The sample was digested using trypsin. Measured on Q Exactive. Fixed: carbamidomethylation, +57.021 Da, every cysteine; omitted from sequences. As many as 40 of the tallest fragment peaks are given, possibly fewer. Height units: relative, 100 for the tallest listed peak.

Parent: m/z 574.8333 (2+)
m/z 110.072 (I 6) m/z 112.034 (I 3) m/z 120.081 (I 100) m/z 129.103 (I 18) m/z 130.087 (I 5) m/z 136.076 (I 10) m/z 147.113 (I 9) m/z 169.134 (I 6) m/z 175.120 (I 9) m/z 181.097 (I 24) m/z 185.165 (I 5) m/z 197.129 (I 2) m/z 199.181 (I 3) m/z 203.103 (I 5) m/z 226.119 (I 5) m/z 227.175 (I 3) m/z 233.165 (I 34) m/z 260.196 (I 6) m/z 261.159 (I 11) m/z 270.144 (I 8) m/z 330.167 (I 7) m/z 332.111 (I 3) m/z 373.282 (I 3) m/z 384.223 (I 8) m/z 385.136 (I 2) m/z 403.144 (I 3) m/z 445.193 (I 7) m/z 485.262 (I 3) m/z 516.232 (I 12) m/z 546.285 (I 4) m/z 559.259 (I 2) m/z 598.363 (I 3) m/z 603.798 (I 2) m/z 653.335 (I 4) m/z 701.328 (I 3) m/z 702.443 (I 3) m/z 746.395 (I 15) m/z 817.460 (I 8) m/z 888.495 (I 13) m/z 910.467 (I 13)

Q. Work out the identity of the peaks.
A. {"imm F": 120.081, "y1-H2O": 129.103, "y1-NH3": 130.087, "y1": 147.113, "int. LI-CO": 199.181, "int. LI": 227.175, "a2": 233.165, "y2": 260.196, "b2": 261.159, "int. SEL": 330.167, "int. DSE": 332.111, "y3": 373.282, "int. ADSE": 403.144, "int. DSEL": 445.193, "y6": 702.443, "y7": 817.460, "y8": 888.495}

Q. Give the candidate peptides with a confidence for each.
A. {"LFADSELILK": 0.99}

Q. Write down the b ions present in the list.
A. b2.

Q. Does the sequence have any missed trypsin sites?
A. No missed sites.

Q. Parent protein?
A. proton-translocating NAD(P)(+) transhydrogenase (TPE_1738, S5ZNP3, Treponema pedis), residues 55 to 64.